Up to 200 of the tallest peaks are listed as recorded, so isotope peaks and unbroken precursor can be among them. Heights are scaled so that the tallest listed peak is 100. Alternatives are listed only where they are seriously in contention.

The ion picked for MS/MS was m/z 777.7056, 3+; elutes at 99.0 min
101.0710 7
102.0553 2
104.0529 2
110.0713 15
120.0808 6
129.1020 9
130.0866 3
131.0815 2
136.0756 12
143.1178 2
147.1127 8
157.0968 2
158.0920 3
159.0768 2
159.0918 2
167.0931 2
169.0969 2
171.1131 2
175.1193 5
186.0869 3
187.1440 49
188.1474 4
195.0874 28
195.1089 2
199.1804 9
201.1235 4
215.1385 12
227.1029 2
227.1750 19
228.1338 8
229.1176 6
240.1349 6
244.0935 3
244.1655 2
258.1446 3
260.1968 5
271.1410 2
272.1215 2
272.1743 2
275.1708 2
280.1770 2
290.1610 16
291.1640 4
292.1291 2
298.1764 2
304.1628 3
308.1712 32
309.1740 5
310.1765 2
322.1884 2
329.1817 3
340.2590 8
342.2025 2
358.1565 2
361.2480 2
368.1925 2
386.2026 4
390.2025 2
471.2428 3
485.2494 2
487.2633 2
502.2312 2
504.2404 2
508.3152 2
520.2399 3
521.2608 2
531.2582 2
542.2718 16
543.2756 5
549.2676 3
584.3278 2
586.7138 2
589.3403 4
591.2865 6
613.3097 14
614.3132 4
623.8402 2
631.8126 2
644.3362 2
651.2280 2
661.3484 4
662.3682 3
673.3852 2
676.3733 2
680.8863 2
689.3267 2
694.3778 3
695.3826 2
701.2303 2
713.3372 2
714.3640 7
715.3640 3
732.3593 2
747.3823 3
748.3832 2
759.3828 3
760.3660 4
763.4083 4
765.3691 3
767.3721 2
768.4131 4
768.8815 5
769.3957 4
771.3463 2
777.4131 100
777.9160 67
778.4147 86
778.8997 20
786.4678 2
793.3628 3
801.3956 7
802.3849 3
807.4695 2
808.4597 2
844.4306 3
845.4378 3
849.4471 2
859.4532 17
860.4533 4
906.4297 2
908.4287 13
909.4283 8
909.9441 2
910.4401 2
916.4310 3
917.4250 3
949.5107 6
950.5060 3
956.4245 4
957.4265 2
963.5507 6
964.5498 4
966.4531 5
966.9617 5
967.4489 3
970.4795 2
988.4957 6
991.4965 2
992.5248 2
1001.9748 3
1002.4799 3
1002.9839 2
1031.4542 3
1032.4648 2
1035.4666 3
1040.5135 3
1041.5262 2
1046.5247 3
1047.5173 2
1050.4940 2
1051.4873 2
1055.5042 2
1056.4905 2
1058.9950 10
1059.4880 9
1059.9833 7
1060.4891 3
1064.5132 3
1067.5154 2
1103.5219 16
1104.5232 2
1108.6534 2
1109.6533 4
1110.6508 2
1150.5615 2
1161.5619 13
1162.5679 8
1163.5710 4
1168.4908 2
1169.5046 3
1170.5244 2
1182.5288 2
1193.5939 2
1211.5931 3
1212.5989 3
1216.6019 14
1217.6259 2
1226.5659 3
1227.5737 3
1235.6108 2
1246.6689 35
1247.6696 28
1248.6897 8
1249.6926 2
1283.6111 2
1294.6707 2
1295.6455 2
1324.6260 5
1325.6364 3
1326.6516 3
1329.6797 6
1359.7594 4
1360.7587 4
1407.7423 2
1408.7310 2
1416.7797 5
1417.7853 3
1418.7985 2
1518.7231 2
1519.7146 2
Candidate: TLNANDALGHYPDWSSPTMLK
Estimated confidence: 99%
Next best: none in contention
Modified residues: none
Formula: C103H155N27O33S
Theoretical neutral mass: 2330.1001 Da
Precursor mass error: -2.2 ppm
Bond coverage: 12 of 20
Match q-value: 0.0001
Observed mass: 2330.095 Da
Residues whose order the peaks leave open: T1-L2, N5-L8, G9-H10, D13-W14, P17-M19
Peak labels:
- 104.05: immonium M
- 110.07: immonium H
- 129.10: y1-H2O
- 130.09: y1-NH3
- 136.08: immonium Y
- 147.11: y1
- 159.09: immonium W
- 187.14: a2
- 188.15: a2 iso1
- 215.14: b2
- 260.20: y2
- 329.18: b3
- 589.34: y5
- 676.37: y6
- 763.41: y7
- 966.45: y17++
- 966.96: y17++ iso1
- 1001.97: y18++
- 1002.48: y18++ iso1
- 1002.98: y18++ iso2
- 1050.49: y19-NH3++
- 1059.00: y19++
- 1059.49: y19++ iso1
- 1059.98: y19++ iso2
- 1060.49: y19++ iso3
- 1064.51: y9
- 1161.56: y10
- 1162.57: y10 iso1
- 1163.57: y10 iso2
- 1324.63: y11
- 1325.64: y11 iso1
- 1518.72: y13
- 1519.71: y13 iso1
Probable co-eluting peptide: HGLPADGVLGEFTLK, 2+, precursor 777.42. Ions: b2 195.09, b3 308.17, y3 361.25, y4 508.32, b6 591.29, y6 694.38, b8 747.38, y9 963.55, b11 1046.52, b12 1193.59, y12 1246.67, y13 1359.76, y14 1416.78

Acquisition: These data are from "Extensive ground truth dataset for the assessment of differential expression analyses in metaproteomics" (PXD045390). The proteins were cleaved with trypsin. Precursors were fragmented using HCD; instrument: Orbitrap Exploris 480.